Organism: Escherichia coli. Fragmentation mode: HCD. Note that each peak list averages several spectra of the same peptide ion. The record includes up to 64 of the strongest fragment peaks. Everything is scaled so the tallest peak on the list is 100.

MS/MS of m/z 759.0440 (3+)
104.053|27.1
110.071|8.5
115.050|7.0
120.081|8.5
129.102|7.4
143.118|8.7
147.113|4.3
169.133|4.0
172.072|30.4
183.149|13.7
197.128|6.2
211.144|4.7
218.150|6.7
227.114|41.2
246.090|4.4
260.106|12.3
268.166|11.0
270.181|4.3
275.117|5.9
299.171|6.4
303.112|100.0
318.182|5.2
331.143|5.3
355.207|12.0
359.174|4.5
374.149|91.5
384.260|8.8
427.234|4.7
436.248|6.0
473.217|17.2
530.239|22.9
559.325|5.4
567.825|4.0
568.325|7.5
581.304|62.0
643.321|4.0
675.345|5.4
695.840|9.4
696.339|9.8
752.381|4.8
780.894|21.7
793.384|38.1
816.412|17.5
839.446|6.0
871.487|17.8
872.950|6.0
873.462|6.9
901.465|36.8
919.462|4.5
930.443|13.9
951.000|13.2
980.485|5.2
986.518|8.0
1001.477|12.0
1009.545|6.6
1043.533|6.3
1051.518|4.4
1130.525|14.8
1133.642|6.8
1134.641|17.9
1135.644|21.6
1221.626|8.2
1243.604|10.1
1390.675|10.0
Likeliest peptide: AGM(+43.99)AVGLAGLFIEAHPDPEHAK (confidence 0.99)
Modifications: carboxylation on M3; Molecular formula: C101H155N27O31S; Intensity explained: 42%; Cleavages seen: 17 of 21; Protein: 2-dehydro-3-deoxyphosphooctonate aldolase (kdsA, P0A715); Protein's organism: Escherichia coli; Stretches of unproven order: A1-M3, P16-D17, P18-E19
Marked peaks:
| m/z | ion |
|---|---|
| 581.304 | y5 |
| 793.384 | y7 |
| 901.465 | y17(2+) |
| 104.053 | immonium M |
| 780.894 | y14(2+) |
| 816.412 | y15(2+) |
| 1130.525 | y10 |
| 930.443 | y8 |
| 951.000 | y18(2+) |
| 355.207 | y3 |
| 1001.477 | y9 |
| 1243.604 | y11 |
| 1390.675 | y12 |
| 696.339 | y12(2+) iso1 |
| 695.840 | y12(2+) |
| 110.071 | immonium H |
| 120.081 | immonium F |
| 986.518 | y19(2+) |
| 129.102 | y1-H2O |
| 873.462 | y16(2+) iso1 |
| 218.150 | y2 |
| 299.171 | internal GLAG |
| 872.950 | y16(2+) |
| 318.182 | internal GLF |
| 752.381 | y13(2+) |
| 147.113 | y1 |
| 270.181 | internal VGL |